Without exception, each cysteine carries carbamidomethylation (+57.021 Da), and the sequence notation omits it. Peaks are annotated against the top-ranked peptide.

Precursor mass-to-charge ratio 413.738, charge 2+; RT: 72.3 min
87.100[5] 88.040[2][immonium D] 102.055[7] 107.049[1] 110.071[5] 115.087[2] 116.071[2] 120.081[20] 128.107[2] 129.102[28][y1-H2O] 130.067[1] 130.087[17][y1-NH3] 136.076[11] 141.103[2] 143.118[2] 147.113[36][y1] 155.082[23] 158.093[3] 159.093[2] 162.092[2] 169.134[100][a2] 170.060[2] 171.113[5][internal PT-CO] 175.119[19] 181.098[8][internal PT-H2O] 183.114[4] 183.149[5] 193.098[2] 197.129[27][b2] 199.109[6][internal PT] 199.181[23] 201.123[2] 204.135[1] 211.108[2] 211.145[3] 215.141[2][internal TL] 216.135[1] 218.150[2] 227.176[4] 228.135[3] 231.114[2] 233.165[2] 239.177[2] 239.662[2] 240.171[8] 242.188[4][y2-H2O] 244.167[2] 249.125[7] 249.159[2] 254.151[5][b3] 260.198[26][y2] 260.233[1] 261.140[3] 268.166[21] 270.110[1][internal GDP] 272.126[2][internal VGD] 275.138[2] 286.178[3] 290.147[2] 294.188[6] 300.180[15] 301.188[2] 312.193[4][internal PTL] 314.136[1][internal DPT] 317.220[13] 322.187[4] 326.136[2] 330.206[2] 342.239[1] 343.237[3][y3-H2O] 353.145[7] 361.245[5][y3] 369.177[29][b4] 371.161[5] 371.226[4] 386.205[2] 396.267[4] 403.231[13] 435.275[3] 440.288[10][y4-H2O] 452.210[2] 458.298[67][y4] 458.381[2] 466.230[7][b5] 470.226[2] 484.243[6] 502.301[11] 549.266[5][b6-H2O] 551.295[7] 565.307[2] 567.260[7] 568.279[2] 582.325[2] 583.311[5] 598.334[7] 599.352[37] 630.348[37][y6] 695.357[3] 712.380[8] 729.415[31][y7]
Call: PVGDPTLK
Confidence: near certain
Alternative assignments: none found
Source protein: KETTIN (Bmkettin, Q8T103); Location: 2403-2410; Taxon: Bombyx mori; Neutral mass: 825.461 Da; Peptide ends: one end was not made by the enzyme; Order taken from the database: none

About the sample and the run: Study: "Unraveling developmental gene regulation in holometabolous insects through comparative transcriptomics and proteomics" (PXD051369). Biological source: Bombyx mori. Recorded for this sample: material: whole animal; time: pupa, day 3 post-pupation; stage: pupa. Digestion of the proteins employed trypsin. The instrument in this experiment was Orbitrap Exploris 480; ions were fragmented by HCD.